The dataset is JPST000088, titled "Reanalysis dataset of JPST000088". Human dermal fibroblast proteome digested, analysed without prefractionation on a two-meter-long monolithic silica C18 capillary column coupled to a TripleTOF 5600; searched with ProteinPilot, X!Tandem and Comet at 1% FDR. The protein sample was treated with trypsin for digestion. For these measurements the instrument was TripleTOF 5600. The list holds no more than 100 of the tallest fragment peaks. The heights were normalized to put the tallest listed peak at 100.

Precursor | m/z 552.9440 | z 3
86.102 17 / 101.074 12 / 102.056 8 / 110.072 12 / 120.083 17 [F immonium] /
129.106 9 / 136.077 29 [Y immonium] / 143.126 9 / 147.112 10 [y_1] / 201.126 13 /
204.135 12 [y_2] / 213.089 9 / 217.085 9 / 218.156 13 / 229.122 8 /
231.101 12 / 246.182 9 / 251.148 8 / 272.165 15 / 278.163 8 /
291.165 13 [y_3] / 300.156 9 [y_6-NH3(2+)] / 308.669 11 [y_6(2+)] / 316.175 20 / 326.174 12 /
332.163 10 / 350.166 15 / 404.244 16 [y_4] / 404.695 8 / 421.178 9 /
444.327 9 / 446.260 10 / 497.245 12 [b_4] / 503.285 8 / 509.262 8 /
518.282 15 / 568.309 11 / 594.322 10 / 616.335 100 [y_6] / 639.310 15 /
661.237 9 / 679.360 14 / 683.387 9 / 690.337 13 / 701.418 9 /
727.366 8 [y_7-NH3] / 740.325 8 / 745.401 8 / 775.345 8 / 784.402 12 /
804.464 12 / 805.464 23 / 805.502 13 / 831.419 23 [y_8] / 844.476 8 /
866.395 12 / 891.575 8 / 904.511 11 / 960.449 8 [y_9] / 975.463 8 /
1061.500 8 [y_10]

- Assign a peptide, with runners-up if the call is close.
  FSVYVTESQPDLSGK
Posterior probability: 99%

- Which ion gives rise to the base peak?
  m/z 616.335 = y_6; the last 6 residues (PDLSGK), charge 1+.

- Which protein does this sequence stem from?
  Translation initiation factor eIF2B subunit alpha (EIF2B1, Q14232), residues 148 to 162.

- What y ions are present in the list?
  y1, y2, y3, y4, y6, y8, y9 and y10.